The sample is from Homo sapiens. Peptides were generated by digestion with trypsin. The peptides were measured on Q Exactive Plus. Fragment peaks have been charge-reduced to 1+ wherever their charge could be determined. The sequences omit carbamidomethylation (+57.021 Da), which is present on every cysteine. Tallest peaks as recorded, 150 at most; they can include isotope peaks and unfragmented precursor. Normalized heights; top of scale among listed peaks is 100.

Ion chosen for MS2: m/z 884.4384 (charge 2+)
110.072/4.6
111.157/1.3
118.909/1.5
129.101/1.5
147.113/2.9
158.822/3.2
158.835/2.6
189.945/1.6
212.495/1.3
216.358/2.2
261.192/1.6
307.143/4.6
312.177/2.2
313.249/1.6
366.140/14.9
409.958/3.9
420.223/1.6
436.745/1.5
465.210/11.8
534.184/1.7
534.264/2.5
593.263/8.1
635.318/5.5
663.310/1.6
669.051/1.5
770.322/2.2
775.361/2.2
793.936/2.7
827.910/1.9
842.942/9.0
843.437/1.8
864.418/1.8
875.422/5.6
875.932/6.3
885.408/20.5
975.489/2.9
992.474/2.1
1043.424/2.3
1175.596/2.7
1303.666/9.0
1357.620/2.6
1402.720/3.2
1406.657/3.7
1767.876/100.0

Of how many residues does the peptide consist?
The peptide is 15 residues long.

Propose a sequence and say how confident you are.
[Acetyl]-ADHVQSLAQLENLCK (confidence 99%)

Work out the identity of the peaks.
110.072,imm H
129.101,y1-H2O
147.113,y1
307.143,y2
366.140,b3
420.223,y3
465.210,b4
534.264,y4
593.263,b5
663.310,y5
775.361,b7-H2O
827.910,y14++
864.418,b8
875.422,prec-H2O++
975.489,y8
992.474,b9
1175.596,y10
1303.666,y11
1402.720,y12

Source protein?
Exportin-7 (XPO7, Q9UIA9), residues 2 to 16.

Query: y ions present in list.
y1, y2, y3, y4, y5, y8, y10, y11, y12 and y14.

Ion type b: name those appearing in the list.
b3, b4, b5, b8 and b9.

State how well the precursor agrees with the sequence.
The m/z should be 884.4383 in theory, so the error is +0.1 ppm.